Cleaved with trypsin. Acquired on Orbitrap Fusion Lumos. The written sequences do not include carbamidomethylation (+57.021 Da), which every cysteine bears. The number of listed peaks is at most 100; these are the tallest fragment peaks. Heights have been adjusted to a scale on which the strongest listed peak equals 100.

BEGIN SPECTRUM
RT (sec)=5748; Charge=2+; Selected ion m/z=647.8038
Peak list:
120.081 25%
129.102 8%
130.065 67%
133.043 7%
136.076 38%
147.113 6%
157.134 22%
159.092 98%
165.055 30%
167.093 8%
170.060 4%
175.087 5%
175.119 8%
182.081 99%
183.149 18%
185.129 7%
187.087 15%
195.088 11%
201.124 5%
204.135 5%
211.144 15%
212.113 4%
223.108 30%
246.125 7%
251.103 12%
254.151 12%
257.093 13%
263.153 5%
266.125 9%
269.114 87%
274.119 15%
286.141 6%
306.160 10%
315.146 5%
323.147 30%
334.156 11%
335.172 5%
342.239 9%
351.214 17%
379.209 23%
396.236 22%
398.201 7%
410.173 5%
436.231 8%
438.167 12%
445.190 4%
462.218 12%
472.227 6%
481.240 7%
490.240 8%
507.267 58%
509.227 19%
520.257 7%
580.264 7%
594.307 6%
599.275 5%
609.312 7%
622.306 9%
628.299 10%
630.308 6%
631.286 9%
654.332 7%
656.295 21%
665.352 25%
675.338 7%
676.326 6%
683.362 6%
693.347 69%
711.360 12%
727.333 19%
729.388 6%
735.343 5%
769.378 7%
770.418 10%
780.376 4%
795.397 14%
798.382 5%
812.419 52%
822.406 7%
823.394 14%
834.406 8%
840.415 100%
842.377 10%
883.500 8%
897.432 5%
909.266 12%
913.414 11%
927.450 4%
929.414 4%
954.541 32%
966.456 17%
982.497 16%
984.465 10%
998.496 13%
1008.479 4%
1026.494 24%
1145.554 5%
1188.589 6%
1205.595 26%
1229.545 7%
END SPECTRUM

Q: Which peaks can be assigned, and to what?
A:
  182.081 y1+
  269.114 y2+
  185.129 b2+
  379.209 b4+
  507.267 b5+
  693.347 b6+
  840.415 b7+
  1026.494 b8+
  251.103 y2-H2O+
  490.240 b5-NH3+
  675.338 b6-H2O+
  676.326 b6-NH3+
  822.406 b7-H2O+
  823.394 b7-NH3+
  1008.479 b8-H2O+
  157.134 a2+
  351.214 a4+
  665.352 a6+
  812.419 a7+
  998.496 a8+
  167.093 int GH-CO
  195.088 int GH
  246.125 int WS-CO
  266.125 int HQ
  274.119 int WS
  306.160 int WF-CO
  315.146 int QW
  323.147 int GHQ
  334.156 int WF
  436.231 int IGHQ
  509.227 int GHQW
  599.275 int HQWF
  120.081 F immonium
  136.076 Y immonium
  159.092 W immonium

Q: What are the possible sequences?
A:
  AIGHQWFWSY, secure

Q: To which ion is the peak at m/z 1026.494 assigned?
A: The ion b8+ gives the peak at m/z 1026.494; it corresponds to the first 8 residues (AIGHQWFW), charge 1+.